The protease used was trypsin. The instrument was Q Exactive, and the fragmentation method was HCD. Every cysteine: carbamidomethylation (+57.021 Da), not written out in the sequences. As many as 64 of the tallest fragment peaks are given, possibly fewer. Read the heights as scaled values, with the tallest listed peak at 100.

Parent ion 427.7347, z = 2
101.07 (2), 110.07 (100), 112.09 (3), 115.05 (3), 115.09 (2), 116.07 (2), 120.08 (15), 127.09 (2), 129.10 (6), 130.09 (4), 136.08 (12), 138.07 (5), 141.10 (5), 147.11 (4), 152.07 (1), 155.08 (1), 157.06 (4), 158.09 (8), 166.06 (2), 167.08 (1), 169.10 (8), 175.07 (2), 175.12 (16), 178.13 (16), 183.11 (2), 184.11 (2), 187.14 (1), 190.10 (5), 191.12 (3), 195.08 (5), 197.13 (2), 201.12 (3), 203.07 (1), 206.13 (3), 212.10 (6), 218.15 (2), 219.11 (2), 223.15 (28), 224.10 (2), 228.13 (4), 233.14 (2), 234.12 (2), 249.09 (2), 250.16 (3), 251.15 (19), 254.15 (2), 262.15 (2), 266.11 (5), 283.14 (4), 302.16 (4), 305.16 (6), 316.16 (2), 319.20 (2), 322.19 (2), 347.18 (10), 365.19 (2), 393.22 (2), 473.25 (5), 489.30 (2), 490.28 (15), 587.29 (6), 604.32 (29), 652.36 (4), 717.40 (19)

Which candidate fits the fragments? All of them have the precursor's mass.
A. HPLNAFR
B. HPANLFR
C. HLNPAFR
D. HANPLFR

Best fit: C

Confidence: 99%
Interpreted peaks: 110.07 imm(H) | 112.09 imm(R-NH3) | 120.08 imm(F) | 141.10 int PA-CO | 158.09 y1-NH3 | 169.10 int PA | 175.12 y1 | 184.11 int NP-CO | 191.12 int AF-CO | 212.10 int NP | 219.11 int AF | 223.15 a2 | 228.13 int LN | 233.14 b2-H2O | 251.15 b2 | 283.14 int NPA | 305.16 y2-NH3 | 316.16 int PAF | 322.19 y2 | 347.18 b3-H2O | 365.19 b3 | 393.22 y3 | 473.25 y4-NH3 | 490.28 y4 | 587.29 y5-NH3 | 604.32 y5 | 717.40 y6